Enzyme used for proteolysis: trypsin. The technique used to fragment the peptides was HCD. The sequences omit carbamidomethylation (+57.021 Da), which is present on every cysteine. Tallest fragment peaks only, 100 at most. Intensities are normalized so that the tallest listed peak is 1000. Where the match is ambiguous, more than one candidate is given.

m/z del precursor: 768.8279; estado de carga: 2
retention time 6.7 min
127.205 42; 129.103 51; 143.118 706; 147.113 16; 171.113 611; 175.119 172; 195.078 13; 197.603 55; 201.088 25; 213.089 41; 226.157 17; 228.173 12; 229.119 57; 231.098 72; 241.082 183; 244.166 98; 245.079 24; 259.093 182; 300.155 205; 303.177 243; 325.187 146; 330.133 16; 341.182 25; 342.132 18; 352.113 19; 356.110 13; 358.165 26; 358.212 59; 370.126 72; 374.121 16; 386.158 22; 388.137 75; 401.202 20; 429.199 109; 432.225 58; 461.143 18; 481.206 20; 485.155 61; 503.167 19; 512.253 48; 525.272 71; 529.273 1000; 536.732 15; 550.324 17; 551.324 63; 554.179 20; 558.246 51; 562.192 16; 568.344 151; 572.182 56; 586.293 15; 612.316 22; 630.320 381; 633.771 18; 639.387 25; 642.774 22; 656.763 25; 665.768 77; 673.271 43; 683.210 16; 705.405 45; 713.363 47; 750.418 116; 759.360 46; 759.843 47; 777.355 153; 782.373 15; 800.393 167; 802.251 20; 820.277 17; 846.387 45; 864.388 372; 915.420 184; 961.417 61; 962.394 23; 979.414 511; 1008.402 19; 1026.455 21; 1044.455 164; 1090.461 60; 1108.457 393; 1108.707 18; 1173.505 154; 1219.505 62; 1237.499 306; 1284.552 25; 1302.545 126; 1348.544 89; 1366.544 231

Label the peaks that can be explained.
143.118 (a2), 171.113 (b2), 175.119 (y1), 229.119 (internal VE), 231.098 (internal EE-CO), 241.082 (internal EE-H2O), 245.079 (internal ED), 259.093 (internal EE), 300.155 (b3), 303.177 (y2), 356.110 (internal EED-H2O), 370.126 (internal EEE-H2O), 374.121 (internal EED), 388.137 (internal EEE), 401.202 (a4), 429.199 (b4), 432.225 (y3), 481.206 (y8-H2O++), 529.273 (y4), 558.246 (b5), 612.316 (y5-H2O), 630.320 (y5), 673.271 (b6), 777.355 (y6), 800.393 (y7-CH4SO), 864.388 (y7), 915.420 (y8-CH4SO), 962.394 (y8-NH3), 979.414 (y8), 1044.455 (y9-CH4SO), 1108.457 (y9), 1173.505 (y10-CH4SO), 1237.499 (y10), 1302.545 (y11-CH4SO), 1348.544 (y11-H2O), 1366.544 (y11)

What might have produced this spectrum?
{"AVEEEDSM[+15.9949]TPEQR": "99%"}

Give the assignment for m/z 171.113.
The ion b2 gives the peak at m/z 171.113; it corresponds to the first 2 residues (AV), charge 1+.

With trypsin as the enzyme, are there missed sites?
Missed cleavages: none.

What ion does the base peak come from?
m/z 529.273 is labelled y4, which refers to the last 4 residues (PEQR), charge 1+.